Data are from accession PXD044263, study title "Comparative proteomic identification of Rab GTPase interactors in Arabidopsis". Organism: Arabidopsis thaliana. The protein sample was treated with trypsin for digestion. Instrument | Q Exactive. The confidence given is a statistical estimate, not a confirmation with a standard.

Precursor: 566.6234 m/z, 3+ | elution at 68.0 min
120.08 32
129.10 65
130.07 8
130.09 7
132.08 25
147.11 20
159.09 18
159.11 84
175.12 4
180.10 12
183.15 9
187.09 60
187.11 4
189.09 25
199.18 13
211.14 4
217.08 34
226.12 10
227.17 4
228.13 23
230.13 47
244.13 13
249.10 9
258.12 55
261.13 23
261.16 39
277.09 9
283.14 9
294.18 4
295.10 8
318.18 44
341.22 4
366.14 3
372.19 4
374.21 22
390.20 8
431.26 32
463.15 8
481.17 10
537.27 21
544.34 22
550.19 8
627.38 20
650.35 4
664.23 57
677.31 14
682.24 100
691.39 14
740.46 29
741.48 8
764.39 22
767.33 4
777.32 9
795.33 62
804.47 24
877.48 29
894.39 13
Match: (+42.01)-DHADSNIVIM(+15.99)LIGNK
Probability: 90%
Not ruled out: n/a
PTMs: acetylation on the N-terminus and oxidation on M10
Formula: C72H120N20O25S
Monoisotopic mass: 1696.8454 Da
Mass error: +1.7 ppm
Bonds covered: 12 of 14
Residues the ladder does not order: D1-H2, S5-N6
Explained peaks: [(147.11, "y1"), (261.16, "y2"), (318.18, "y3"), (431.26, "y4"), (544.34, "y5"), (691.39, "y6"), (804.47, "y7"), (295.10, "b2"), (366.14, "b3"), (481.17, "b4"), (682.24, "b6"), (795.33, "b7"), (894.39, "b8"), (129.10, "y1-H2O"), (130.09, "y1-NH3"), (244.13, "y2-NH3"), (627.38, "y6-CH4SO"), (740.46, "y7-CH4SO"), (277.09, "b2-H2O"), (463.15, "b4-H2O"), (550.19, "b5-H2O"), (664.23, "b6-H2O"), (777.32, "b7-H2O"), (767.33, "a7"), (374.21, "int(IM(+15.99)L)")]